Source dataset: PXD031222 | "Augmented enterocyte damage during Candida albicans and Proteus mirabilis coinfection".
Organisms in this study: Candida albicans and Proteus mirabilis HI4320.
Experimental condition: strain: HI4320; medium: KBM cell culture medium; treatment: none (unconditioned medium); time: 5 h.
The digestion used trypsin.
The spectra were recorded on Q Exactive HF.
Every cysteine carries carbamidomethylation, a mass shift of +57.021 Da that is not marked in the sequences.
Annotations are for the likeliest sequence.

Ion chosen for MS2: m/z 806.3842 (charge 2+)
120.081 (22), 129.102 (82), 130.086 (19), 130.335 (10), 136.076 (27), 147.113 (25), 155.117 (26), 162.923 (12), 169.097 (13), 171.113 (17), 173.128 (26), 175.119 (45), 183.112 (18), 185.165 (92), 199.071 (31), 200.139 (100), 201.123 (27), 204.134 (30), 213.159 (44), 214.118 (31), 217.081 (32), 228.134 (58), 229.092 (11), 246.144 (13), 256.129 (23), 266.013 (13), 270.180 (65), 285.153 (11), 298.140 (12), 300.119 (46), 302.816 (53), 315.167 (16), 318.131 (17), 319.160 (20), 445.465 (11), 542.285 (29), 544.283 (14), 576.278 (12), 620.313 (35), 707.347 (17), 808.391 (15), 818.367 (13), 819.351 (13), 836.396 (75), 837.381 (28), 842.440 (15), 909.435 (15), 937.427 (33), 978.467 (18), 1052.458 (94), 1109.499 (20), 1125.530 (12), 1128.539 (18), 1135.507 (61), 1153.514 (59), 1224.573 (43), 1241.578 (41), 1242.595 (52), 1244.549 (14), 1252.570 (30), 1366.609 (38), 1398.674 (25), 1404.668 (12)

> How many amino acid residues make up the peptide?
16 residues in total.

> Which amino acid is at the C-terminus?
G, that is, glycine.

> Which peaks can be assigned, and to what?
y3+ 246.144
b6+ 620.313
b7+ 707.347
b8+ 836.396
b9+ 937.427
b10+ 1052.458
b11+ 1153.514
b12+ 1252.570
b13+ 1366.609
y3-H2O+ 228.134
y6-H2O+ 542.285
b8-H2O+ 818.367
b8-NH3+ 819.351
b11-H2O+ 1135.507
a8+ 808.391
a9+ 909.435
a12+ 1224.573
internal-NLG 285.153
internal-TSE-H2O 300.119
internal-TVN 315.167
internal-TSE 318.131
immonium F 120.081

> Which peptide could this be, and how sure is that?
RFGGTTSETDTVNLGG - very high

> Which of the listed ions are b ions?
b6, b7, b8, b9, b10, b11, b12 and b13.

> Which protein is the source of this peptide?
Ditrans,polycis-undecaprenyl-diphosphate synthase ((2E,6E)-farnesyl-diphosphate specific) (uppS, B4F2C8, Proteus mirabilis), residues 237 to 252.

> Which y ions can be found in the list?
y3.